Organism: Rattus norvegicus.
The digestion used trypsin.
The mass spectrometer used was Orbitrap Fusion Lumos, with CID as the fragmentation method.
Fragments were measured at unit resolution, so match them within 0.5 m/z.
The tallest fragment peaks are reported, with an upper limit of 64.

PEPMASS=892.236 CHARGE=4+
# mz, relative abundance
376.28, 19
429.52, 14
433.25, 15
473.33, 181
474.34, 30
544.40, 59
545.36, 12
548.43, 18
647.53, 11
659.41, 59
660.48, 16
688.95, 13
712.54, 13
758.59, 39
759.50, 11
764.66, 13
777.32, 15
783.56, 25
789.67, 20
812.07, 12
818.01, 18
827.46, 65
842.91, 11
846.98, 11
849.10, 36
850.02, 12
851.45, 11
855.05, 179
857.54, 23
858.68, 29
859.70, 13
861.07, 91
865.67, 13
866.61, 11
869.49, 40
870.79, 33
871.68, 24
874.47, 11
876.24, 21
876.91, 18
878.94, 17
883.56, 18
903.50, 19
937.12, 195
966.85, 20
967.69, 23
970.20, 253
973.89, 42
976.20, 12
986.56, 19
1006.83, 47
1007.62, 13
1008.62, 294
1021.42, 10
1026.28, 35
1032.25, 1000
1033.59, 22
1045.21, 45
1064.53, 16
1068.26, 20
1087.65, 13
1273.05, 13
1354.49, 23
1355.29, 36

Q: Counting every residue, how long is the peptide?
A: It has 27 residues.

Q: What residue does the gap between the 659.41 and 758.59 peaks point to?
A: Measured gap 99.18 versus residue mass 99.07: a match to valine (V).

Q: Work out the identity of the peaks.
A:
473.33  y_2
544.40  y_3
659.41  y_4
758.59  y_5
967.69  b_4
1068.26  b_15++
861.07  b_20+++
937.12  b_22+++
970.20  b_23+++
1008.62  b_24+++
1032.25  b_25+++
869.49  y_6-H2O
474.34  y_2 isotope
545.36  y_3 isotope
660.48  y_4 isotope
759.50  y_5 isotope

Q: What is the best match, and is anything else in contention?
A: [TMT6plex]-K[TMT6plex]NHEEEVQGLEAQIASSGLTVEVDAPK[TMT6plex]
Estimated confidence: confident, 99%

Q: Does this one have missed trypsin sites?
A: The enzyme failed to cut after K1, giving a count of 1.